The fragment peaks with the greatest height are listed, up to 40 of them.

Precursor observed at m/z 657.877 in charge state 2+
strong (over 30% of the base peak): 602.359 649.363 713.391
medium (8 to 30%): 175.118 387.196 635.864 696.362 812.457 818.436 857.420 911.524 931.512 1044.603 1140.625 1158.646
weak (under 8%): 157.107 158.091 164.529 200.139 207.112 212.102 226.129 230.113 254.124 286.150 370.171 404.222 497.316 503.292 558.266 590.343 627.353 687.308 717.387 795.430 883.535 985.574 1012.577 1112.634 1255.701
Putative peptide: RQVIESNIVTR [high]
Modifications: none | Elemental formula: C55H99N19O18 | Bonds covered: 5 of 10 | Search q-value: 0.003 | Observed mass: 1313.739 Da | Cleavage: one end was not made by the enzyme
Fragment assignments: p-NH3++ = 649.363; b6 = 713.391; y5 = 602.359; y10 = 1158.646; y1 = 175.118; b10 = 1140.625; b6-NH3 = 696.362; y8 = 931.512; y7 = 818.436; y9-H2O = 1012.577; y1-H2O = 157.107; a10 = 1112.634; y1-NH3 = 158.091; b4 = 497.316

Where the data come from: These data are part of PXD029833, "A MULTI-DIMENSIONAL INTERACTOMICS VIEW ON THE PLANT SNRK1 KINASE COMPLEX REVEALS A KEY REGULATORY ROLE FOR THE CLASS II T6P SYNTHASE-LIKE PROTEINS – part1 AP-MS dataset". organism=Arabidopsis thaliana. Cleaved with trypsin.